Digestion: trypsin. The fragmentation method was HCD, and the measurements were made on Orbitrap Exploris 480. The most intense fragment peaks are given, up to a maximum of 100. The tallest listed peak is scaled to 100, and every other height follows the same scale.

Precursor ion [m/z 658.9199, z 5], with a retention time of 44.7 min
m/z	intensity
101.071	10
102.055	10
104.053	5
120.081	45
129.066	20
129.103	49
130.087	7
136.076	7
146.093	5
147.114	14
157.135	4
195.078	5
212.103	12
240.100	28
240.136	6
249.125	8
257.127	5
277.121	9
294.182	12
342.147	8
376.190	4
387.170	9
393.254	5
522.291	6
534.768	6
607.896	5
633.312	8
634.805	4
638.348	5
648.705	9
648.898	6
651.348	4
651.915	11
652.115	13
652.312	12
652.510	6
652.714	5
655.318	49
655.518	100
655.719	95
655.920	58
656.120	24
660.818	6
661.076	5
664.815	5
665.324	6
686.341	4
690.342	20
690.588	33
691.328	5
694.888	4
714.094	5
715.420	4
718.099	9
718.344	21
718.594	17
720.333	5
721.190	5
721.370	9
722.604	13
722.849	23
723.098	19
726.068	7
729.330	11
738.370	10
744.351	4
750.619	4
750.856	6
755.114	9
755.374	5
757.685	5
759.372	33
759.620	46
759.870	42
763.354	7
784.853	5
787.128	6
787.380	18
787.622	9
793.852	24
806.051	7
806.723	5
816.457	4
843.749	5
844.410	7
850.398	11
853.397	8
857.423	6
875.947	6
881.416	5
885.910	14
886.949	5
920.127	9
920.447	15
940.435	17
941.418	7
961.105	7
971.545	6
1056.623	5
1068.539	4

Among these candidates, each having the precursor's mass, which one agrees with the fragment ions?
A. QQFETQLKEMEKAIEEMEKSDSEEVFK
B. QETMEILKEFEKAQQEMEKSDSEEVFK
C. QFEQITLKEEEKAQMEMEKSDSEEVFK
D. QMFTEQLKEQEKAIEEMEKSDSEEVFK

Answer: A (QQFETQLKEMEKAIEEMEKSDSEEVFK). The b and y ions that match come to 21 for A, 12 for B, 13 for C and 15 for D.

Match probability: 99%
Ions assigned: 101.071 a1; 102.055 immonium E; 104.053 immonium M; 120.081 immonium F; 129.103 y1-H2O; 130.087 y1-NH3; 147.114 y1; 240.100 b2-NH3; 257.127 b2; 294.182 y2; 376.190 internal EVF; 387.170 b3-NH3; 393.254 y3; 522.291 y4; 534.768 y9++; 633.312 y26^5; 651.348 y5; 655.318 precursor-H2O^5; 655.518 precursor-NH3^5; 655.719 precursor-NH3^5 13C; 655.920 precursor-NH3^5 13C2; 656.120 precursor-NH3^5 13C3; 664.815 y11++; 720.333 y18+++; 729.330 y12++; 738.370 y6; 744.351 b6-H2O; 763.354 y19+++; 784.853 y13-H2O++; 787.380 b13-H2O++; 793.852 y13++; 806.051 y20+++; 843.749 y21+++; 844.410 b14-NH3++; 850.398 y14++; 853.397 y7; 857.423 b7-H2O; 885.910 y15++; 920.127 y23+++; 940.435 y8; 1068.539 y9